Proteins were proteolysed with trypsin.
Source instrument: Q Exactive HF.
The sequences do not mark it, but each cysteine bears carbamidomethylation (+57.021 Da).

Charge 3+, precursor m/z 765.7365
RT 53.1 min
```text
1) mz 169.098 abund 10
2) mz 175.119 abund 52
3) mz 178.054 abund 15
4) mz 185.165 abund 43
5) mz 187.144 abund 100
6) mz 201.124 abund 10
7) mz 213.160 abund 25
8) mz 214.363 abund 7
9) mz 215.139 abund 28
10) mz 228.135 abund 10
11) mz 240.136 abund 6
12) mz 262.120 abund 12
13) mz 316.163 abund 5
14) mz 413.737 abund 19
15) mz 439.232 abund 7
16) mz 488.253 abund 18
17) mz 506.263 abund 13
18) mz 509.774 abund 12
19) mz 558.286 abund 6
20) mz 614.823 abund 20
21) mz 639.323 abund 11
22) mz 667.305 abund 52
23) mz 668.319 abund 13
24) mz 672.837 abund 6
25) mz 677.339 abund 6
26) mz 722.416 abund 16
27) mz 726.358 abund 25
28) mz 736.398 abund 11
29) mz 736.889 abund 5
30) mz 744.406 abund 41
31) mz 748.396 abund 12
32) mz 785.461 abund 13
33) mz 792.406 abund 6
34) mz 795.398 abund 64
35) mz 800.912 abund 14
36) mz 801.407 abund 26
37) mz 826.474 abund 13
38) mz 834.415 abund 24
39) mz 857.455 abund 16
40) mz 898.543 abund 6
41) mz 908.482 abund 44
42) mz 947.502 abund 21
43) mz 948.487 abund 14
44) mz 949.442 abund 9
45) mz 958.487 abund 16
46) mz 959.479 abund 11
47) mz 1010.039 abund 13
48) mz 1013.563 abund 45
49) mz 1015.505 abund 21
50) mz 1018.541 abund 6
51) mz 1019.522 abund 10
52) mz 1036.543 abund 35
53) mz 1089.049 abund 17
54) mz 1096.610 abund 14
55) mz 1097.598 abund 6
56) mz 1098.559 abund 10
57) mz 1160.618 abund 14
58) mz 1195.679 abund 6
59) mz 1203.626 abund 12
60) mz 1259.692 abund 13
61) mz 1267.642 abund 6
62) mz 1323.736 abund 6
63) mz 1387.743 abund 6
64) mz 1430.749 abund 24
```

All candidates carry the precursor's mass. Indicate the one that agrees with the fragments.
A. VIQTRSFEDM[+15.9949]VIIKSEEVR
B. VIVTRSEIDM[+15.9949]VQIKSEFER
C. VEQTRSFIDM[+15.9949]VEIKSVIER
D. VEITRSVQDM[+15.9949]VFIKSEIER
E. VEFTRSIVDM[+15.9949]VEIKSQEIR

B, namely VIVTRSEIDM[+15.9949]VQIKSEFER.

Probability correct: 0.99
Interpreted peaks: y(6) = 795.398; y(5) = 667.305; y(1) = 175.119; b(9) = 1013.563; y(7) = 908.482; a(2) = 185.165; parent-CH4SO+++ = 744.406; y(8) = 1036.543; b(2) = 213.160; M[+15.9949]VQI internal = 488.253; b(10) = 1160.618; b(7) = 785.461; b(11) = 1259.692; y(8)-H2O++ = 509.774; y(8)-NH3 = 1019.522; y(18)++ = 1098.559; b(12)-CH4SO = 1323.736; b(8) = 898.543; b(12) = 1387.743; y(8)-H2O = 1018.541